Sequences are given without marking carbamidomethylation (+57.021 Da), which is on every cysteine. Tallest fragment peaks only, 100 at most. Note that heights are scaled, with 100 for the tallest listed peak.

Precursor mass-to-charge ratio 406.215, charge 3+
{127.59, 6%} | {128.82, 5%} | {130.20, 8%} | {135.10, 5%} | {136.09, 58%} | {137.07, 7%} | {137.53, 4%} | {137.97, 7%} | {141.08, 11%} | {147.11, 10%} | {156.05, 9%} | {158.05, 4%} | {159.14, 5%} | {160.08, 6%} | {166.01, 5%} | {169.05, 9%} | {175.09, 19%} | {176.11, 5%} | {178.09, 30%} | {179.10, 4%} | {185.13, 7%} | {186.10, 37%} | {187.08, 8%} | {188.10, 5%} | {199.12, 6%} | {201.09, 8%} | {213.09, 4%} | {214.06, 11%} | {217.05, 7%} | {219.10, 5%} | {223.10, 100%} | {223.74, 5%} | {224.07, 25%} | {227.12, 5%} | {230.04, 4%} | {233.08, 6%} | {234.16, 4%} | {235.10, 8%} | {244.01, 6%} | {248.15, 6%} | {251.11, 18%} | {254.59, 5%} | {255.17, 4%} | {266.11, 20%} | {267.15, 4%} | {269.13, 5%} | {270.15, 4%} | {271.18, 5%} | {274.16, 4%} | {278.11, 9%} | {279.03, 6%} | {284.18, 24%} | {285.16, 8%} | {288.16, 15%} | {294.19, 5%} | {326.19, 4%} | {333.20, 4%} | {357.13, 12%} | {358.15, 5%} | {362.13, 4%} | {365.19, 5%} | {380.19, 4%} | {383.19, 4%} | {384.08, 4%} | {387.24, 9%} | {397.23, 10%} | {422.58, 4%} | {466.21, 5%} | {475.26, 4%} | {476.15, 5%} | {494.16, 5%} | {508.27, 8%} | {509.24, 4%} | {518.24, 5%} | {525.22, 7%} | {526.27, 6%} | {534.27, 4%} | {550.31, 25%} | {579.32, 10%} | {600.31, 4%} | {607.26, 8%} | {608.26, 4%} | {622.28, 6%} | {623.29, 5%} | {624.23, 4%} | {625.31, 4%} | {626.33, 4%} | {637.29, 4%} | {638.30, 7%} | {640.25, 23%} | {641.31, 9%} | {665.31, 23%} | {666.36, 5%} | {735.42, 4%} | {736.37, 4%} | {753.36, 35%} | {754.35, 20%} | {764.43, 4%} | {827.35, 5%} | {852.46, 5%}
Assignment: SYNVLDQLHK [99%]
Chemical formula: C54H85N15O17 | Intensity explained: 37% | Backbone bonds with an ion: 8 of 9 | Protein: Prolyl aminopeptidase (Tery_3860, Q10XX4) | Position in protein: 214-223 | Protein's organism: Trichodesmium erythraeum | Precursor neutral mass: 1215.623 Da | Residues whose order the peaks leave open: S1-Y2
Interpreted peaks:
136.09 → Y immonium
147.11 → y1
223.10 → a2
251.11 → b2
266.11 → y2-H2O
284.18 → y2
365.19 → b3
397.23 → y3
508.27 → y4-NH3
509.24 → y4-NH3 M+1
525.22 → y4
640.25 → y5
641.31 → y5 M+1
753.36 → y6
754.35 → y6 M+1
852.46 → y7

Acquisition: The sample material stems from Trichodesmium erythraeum IMS101. The sample: strain: IMS101. Digestion: trypsin. The data come from Orbitrap Fusion. Low-resolution MS/MS; allow 0.5 m/z on fragment masses.